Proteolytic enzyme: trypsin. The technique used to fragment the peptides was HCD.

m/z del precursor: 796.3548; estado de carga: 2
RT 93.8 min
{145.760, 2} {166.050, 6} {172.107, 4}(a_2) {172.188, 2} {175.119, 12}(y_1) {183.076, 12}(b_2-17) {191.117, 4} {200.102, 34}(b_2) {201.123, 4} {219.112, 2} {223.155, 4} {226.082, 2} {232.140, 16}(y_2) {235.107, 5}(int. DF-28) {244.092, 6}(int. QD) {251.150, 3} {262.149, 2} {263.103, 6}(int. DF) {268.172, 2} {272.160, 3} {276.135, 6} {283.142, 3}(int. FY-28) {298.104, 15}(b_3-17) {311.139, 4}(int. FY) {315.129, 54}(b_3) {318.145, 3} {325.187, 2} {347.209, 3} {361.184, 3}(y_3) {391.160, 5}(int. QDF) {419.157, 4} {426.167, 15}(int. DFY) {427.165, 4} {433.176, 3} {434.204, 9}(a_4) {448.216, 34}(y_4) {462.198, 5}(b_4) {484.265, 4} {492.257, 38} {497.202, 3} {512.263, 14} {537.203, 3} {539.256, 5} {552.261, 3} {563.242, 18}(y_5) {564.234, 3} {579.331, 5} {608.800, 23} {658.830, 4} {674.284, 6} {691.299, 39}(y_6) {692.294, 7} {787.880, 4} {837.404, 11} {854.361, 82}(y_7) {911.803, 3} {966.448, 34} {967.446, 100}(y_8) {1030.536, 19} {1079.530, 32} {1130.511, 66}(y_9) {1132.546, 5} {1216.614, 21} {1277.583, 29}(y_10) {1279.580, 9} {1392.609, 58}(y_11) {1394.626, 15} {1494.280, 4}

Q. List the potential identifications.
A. AQDFYLYQDSEGR 0.99

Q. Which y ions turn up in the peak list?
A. y1, y2, y3, y4, y5, y6, y7, y8, y9, y10 and y11.